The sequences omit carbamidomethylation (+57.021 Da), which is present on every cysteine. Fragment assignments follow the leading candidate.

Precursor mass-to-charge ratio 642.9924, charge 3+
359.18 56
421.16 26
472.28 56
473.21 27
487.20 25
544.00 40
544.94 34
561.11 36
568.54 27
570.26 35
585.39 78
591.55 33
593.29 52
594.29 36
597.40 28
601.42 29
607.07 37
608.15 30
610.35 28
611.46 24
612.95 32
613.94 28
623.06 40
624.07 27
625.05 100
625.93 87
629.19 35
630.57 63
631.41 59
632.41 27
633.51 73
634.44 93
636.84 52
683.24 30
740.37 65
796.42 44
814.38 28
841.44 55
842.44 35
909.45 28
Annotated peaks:
y_7^2 421.16
b_8^2 487.20
b_9^2 544.00
b_4 561.11
y_5 593.29
y_6 740.37
y_7 841.44
y_7 13C 842.44
Suggested sequence: YPYHPDSLLTFADLFK - very likely, 90%
Mods: none
Chemical formula: C94H131N19O25
Monoisotopic mass: 1925.9564 Da
Matched intensity: 19%
Bond coverage: 5 of 15
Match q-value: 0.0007

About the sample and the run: Proteins were subjected to digestion with trypsin. The method of fragmentation was CID. Expect fragment mass errors of up to 0.5 m/z.